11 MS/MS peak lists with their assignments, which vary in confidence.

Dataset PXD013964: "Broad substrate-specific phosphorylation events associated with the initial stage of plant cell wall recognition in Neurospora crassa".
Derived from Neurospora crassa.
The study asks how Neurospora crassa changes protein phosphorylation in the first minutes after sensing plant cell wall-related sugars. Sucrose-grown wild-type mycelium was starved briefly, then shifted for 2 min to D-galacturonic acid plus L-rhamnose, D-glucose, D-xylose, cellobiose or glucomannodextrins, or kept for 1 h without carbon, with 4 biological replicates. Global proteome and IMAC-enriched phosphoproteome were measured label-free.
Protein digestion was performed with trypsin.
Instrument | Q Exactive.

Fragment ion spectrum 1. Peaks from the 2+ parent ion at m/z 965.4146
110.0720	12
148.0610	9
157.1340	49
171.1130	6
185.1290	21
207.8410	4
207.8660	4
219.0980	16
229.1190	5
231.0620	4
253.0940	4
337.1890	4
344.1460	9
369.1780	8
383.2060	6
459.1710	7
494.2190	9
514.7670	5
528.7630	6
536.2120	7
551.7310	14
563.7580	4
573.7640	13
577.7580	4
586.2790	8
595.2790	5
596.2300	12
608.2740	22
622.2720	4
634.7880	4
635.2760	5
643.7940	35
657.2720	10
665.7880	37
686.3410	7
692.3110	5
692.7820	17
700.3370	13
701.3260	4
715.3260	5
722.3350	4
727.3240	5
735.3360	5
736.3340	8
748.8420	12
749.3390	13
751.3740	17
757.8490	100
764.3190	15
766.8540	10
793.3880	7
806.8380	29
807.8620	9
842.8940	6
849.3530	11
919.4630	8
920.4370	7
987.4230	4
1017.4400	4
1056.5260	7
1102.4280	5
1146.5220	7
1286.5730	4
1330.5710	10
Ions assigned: 757.85: b14-H3PO4++, 157.13: a2, 643.79: b12-H3PO4++, 806.84: b14++, 185.13: b2, 751.37: b7-H3PO4, 692.78: b12++, 219.10: y2, 700.34: b13-H3PO4++, 110.07: imm. H, 849.35: b7, 766.85: y14-H3PO4++, 148.06: y1, 344.15: internal-DDL, 586.28: b11-H3PO4++, 369.18: b4-H3PO4, 919.46: b9-H3PO4, 1056.53: b10-H3PO4, 459.17: internal-DDLD, 536.21: internal-PAHDD, 171.11: internal-VA, 383.21: internal-PER, 528.76: b10-H3PO4++, 595.28: b6-H3PO4, 229.12: internal-ID, 253.09: internal-HD, 577.76: b10++, 1286.57: b12-H3PO4, 1017.44: b9, 231.06: internal-DD
Assignment: AIDS(+79.97)PERPAHDDLDVAE (very high)
Cleavages seen: 8 of 16
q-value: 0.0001
Protein: RRM domain-containing protein (NCU03990, V5INA7)

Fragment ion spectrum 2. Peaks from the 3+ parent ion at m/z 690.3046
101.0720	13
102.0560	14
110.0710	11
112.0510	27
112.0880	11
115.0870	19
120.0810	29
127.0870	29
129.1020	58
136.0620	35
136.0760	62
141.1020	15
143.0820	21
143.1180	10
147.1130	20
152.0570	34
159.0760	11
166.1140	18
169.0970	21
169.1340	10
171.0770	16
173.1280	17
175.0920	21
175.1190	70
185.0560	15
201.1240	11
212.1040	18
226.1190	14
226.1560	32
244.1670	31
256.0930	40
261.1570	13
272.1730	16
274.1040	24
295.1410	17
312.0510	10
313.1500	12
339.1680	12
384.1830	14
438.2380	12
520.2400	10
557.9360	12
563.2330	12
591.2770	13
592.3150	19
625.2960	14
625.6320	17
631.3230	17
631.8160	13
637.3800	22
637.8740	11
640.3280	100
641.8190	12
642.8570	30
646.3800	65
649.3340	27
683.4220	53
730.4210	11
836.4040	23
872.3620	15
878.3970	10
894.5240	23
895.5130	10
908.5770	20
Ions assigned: 136.08: imm. Y, 129.10: y1-H2O, 147.11: y1, 872.36: b7, 102.06: imm. E, 261.16: y2, 101.07: imm. Q, 591.28: y6, 112.09: imm. R-NH3, 878.40: y9, 520.24: y5
Assignment: RGSISY(+79.97)QYGVSAEAGSDNK (low); else RGS(+79.97)ISYQYGVSAEAGSDNK (very low); else RGSIS(+79.97)YQYGVSAEAGSDNK (very low); else RGSISYQY(+79.97)GVSAEAGSDNK (very low)
The doubt is over which residue is modified.
Protein: Rhodopsin domain-containing protein (NCU05829, Q7S5L4)

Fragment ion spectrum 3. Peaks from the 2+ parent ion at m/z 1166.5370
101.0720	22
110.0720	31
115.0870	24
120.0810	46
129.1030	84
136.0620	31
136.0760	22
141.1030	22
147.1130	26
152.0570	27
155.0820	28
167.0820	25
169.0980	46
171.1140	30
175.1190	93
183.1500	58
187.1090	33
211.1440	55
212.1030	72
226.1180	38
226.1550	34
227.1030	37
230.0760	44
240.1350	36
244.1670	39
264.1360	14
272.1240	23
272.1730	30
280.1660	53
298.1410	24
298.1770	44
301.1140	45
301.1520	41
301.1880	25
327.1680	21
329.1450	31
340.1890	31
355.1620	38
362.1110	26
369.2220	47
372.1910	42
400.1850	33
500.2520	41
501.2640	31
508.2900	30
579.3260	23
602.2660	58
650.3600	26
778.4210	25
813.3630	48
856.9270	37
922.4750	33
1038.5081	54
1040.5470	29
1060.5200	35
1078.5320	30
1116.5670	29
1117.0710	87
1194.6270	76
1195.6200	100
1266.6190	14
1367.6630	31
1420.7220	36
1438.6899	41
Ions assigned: 175.12: y1, 280.17: internal-PLS-H2O, 120.08: imm. F, 298.18: internal-PLS, 230.08: b3, 372.19: a5, 301.15: a4, 1438.69: y16-H3PO4, 1060.52: y23-H3PO4++, 400.19: b5, 922.48: y10, 329.15: b4, 1367.66: y15-H3PO4, 508.29: y4, 1078.53: y12-H3PO4, 650.36: y6, 778.42: y8, 272.12: internal-GDV, 579.33: y5, 1266.62: y14-H3PO4
Assignment: GGDVAPLSVATSTSS(+79.97)GSGAAASVFR (low); else GGDVAPLSVATSTS(+79.97)SGSGAAASVFR (very low)
The doubt is over which residue is modified.
Protein: Uncharacterized protein (NCU01908, Q7SH98)

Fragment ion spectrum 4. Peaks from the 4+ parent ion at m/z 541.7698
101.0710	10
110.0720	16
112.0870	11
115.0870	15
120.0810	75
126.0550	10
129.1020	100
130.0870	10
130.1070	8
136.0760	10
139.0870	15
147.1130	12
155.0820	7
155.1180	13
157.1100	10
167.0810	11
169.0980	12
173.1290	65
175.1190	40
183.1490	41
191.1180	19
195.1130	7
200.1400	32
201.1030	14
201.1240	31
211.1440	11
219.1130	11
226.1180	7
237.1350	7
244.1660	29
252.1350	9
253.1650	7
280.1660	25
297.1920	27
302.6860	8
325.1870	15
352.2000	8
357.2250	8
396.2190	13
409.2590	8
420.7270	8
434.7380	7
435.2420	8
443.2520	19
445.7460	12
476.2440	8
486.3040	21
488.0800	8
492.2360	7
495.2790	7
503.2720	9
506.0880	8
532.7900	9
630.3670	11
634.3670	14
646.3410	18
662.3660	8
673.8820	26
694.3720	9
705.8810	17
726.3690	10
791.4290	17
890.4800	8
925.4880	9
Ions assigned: 129.10: y1-H2O, 120.08: imm. F, 191.12: a2, 791.43: y8, 325.19: internal-PIN, 201.10: b2-H2O, 396.22: y8++, 147.11: y1, 219.11: b2, 112.09: imm. R-NH3, 726.37: b7-H3PO4, 101.07: imm. Q, 130.09: y1-NH3, 503.27: b4, 694.37: y7, 130.11: y1-H2O isotope, 476.24: b9-H3PO4++
Assignment: FAQRPGS(+79.97)PQPINPGSSSTKK (high)
Cleavages seen: 5 of 19
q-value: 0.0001
Protein: histidine kinase (NCU01823, Q7RWB9)

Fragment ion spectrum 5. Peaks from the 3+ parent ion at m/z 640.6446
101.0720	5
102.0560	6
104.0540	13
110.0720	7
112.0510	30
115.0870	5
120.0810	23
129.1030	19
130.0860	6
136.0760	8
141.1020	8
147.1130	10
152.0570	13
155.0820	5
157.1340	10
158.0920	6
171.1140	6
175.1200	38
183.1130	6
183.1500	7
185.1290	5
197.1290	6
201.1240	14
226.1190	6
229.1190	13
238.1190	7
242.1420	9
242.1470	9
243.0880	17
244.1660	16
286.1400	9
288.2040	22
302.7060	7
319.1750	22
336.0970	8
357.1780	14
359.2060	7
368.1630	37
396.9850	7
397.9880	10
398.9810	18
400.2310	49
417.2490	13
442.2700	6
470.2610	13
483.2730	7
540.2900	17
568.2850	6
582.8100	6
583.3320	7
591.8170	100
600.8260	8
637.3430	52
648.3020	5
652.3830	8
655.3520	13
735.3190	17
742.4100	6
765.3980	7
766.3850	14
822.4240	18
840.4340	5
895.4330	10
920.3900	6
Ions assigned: 637.34: y6-H3PO4, 400.23: y3, 175.12: y1, 368.16: y6++, 319.18: y6-H3PO4++, 822.42: y9-H3PO4, 540.29: y5-H3PO4, 735.32: y6, 357.18: internal-DLGA, 201.12: a2, 229.12: b2, 470.26: b5, 286.14: internal-DLG, 336.10: internal-PGT(+79.97), 765.40: y8-H3PO4, 483.27: y4-H3PO4, 226.12: internal-GAP, 158.09: y1-NH3, 101.07: imm. Q
Assignment: LDLGAISSSGVGGAPGT(+79.97)PQR (high)
Cleavages seen: 5 of 19
Protein: AP-3 complex subunit delta (NCU04652, Q1K6G3)

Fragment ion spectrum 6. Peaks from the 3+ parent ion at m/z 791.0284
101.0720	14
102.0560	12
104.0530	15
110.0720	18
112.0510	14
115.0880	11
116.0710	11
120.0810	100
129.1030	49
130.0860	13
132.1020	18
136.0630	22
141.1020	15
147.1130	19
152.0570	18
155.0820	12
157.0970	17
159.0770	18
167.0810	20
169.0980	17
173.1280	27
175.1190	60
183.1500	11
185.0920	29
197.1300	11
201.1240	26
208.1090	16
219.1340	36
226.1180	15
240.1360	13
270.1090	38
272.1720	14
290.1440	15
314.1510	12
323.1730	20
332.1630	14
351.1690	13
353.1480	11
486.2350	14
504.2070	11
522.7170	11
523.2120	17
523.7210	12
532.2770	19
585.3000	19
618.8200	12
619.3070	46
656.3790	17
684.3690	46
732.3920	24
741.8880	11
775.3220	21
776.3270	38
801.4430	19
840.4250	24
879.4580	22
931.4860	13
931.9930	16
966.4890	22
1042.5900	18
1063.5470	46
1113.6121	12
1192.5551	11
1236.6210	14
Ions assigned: 120.08: imm. F, 175.12: y1, 684.37: b6, 619.31: y5, 1063.55: y9, 270.11: internal-PDG, 840.43: b8-H3PO4, 732.39: y6, 966.49: y8, 879.46: y7, 532.28: y4, 585.30: b5, 290.14: y2, 332.16: internal-PSF, 486.24: b4, 102.06: imm. E, 314.15: internal-PSF-H2O
Assignment: AREEVVSS(+79.97)PDGTPSFISIEDR (moderate); else AREEVVS(+79.97)SPDGTPSFISIEDR (very low); else AREEVVSSPDGT(+79.97)PSFISIEDR (very low)
The doubt is over which residue is modified.
Protein: Phosphoglycerate mutase family domain-containing protein (NCU01845, V5IN65)

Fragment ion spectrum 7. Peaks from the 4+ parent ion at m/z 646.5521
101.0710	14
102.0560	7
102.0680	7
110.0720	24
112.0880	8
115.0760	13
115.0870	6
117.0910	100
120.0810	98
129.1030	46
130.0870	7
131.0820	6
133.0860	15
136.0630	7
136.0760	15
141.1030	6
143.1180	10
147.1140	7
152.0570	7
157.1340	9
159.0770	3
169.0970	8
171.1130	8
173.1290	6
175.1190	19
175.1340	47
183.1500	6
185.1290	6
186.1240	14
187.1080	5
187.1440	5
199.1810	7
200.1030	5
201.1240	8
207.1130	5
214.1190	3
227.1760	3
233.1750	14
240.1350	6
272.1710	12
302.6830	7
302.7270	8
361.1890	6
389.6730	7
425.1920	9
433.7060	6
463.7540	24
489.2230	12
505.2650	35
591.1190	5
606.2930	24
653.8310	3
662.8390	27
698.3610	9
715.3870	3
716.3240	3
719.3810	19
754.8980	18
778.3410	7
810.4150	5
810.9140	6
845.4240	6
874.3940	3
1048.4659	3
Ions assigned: 120.08: imm. F, 505.27: y8++, 662.84: y11++, 606.29: y10++, 719.38: y12++, 175.12: y1, 754.90: y13++, 136.08: imm. Y, 101.07: imm. Q, 489.22: b10-H3PO4++, 272.17: y2, 425.19: b9-H3PO4++, 698.36: y6-NH3, 112.09: imm. R-NH3, 778.34: b8-H3PO4, 102.06: imm. E, 389.67: b8-H3PO4++, 131.08: a2, 810.91: y14-NH3++ isotope, 845.42: y7-NH3, 810.42: y14-NH3++, 159.08: b2, 1048.47: b11-H3PO4, 715.39: y6, 653.83: y11-H2O++
Assignment: SASKYGS(+79.97)DAQALLSDFFGTERPR (low); else SAS(+79.97)KYGSDAQALLSDFFGTERPR (low); else S(+79.97)ASKYGSDAQALLSDFFGTERPR (very low)
The doubt is over which residue is modified.
Protein: DUF4045 domain-containing protein (NCU00219, Q7RXK8)

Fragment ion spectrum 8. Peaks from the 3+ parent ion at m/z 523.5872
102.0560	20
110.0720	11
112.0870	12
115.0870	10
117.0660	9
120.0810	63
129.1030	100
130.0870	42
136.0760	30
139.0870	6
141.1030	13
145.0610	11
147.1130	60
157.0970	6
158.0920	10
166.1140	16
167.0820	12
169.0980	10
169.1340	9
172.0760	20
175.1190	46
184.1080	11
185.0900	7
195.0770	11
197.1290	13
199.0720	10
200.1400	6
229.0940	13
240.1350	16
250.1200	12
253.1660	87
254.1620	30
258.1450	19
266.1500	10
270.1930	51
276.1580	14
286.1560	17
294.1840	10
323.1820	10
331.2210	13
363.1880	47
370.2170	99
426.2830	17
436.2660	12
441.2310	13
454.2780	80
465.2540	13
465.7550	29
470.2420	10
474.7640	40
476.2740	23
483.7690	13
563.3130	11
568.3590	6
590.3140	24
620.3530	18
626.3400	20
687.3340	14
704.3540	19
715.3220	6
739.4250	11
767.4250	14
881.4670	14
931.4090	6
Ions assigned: 129.10: y1-H2O, 253.17: b2-NH3, 454.28: b4, 120.08: imm. F, 147.11: y1, 270.19: b2, 363.19: y3, 175.12: b3-H2O++, 130.09: y1-NH3, 254.16: internal-RP, 590.31: y5, 476.27: y4, 102.06: imm. E, 704.35: y6, 258.15: y2-H2O, 620.35: b6-H3PO4, 426.28: a4, 767.43: b7-H3PO4, 881.47: b8-H3PO4, 276.16: y2, 687.33: y6-NH3, 229.09: internal-NN, 441.23: b8-H3PO4++, 112.09: imm. R-NH3, 436.27: b4-H2O
Assignment: LRPSPS(+79.97)FNNLSEK (high)
Cleavages seen: 8 of 12
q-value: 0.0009
Protein: SWI5-dependent HO expression protein 3 (NCU09127, Q7S2M1)

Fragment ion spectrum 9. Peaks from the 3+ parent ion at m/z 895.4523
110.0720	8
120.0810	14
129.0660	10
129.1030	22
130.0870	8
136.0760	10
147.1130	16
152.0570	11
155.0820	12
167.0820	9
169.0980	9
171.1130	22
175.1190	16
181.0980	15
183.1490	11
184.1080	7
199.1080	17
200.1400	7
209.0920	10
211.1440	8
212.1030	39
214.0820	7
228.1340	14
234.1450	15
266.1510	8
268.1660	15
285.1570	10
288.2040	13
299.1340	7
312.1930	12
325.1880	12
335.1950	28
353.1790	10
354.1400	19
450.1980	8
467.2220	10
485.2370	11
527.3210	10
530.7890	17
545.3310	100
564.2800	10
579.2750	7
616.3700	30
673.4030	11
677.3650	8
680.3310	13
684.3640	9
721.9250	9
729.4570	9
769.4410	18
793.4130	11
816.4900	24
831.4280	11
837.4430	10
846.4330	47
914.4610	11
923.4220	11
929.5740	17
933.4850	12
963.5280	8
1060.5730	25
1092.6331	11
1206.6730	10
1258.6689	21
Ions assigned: 1060.57: y10, 129.10: y1-H2O, 1258.67: y12, 530.79: y10++, 147.11: y1, 268.17: internal-PGL, 228.13: b2, 680.33: y6, 933.49: b10-H3PO4, 325.19: internal-PNL, 793.41: y7, 467.22: internal-PASPN, 285.16: b3, 564.28: internal-PPASPN, 963.53: y9, 130.09: y1-NH3, 266.15: internal-PPA, 579.28: y5, 200.14: a2, 299.13: internal-SPN
Assignment: LNGINS(+79.97)PPASPNLAPTPGLLTSDMVK (moderate); else LNGINSPPAS(+79.97)PNLAPTPGLLTSDMVK (very low)
The doubt is over which residue is modified.
Protein: Fungal specific transcription factor (col-26, Q1K639)

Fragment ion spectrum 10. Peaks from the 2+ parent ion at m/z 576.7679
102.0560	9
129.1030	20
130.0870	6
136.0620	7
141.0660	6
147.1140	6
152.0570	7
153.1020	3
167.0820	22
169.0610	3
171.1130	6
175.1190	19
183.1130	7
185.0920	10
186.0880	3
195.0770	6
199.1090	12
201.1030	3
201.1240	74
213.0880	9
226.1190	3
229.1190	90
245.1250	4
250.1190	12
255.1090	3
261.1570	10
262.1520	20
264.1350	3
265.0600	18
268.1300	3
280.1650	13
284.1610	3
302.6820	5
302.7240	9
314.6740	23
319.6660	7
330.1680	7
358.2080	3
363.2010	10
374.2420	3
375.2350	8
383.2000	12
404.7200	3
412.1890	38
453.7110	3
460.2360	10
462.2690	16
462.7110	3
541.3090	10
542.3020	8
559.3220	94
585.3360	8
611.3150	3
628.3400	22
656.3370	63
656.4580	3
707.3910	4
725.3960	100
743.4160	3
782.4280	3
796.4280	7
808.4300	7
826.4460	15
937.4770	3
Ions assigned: 725.40: y7-H3PO4, 559.32: y5, 229.12: b2, 201.12: a2, 412.19: y7++, 314.67: y6-H3PO4++, 167.08: internal-PS-H2O, 628.34: y6-H3PO4, 262.15: y2, 175.12: y1, 265.06: internal-PS(+79.97), 462.27: y4, 826.45: y8-H3PO4, 280.17: y5++, 199.11: internal-TP, 541.31: y5-H2O, 363.20: y7-H3PO4++, 185.09: internal-PS, 102.06: imm. E, 375.24: y3, 542.30: y5-NH3, 330.17: b3, 171.11: internal-TP-CO, 245.13: y2-NH3, 453.71: y8-H2O++, 462.71: y8++, 358.21: y3-NH3
Assignment: VETPS(+79.97)PSISR (very high)
Cleavages seen: 7 of 9
Protein: Actin cytoskeleton-regulatory complex protein pan-1 (pan-1, Q7SAT8)

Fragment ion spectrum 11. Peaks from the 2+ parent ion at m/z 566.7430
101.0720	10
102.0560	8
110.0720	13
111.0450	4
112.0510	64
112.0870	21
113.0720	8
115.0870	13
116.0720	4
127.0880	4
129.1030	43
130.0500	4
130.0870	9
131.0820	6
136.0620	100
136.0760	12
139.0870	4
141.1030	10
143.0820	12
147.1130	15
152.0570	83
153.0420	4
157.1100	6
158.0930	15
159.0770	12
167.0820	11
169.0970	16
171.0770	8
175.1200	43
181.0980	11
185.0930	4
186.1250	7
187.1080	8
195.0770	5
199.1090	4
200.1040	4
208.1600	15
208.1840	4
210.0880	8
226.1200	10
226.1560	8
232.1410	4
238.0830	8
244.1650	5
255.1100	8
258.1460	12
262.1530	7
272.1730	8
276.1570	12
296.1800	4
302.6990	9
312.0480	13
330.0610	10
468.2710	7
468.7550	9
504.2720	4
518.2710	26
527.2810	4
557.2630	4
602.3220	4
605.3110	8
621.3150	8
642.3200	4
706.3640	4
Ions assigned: 129.10: y1-H2O, 147.11: y1, 159.08: b2, 258.15: y2-H2O, 276.16: y2, 130.09: y1-NH3, 605.31: y5, 102.06: imm. E, 131.08: a2, 706.36: y6, 504.27: y4
Assignment: TGS(+79.97)TTTLDEK (low); else TGST(+79.97)TTLDEK (very low)
The doubt is over which residue is modified.
Protein: Phospholipase D1 (NCU03955, Q7RZB3)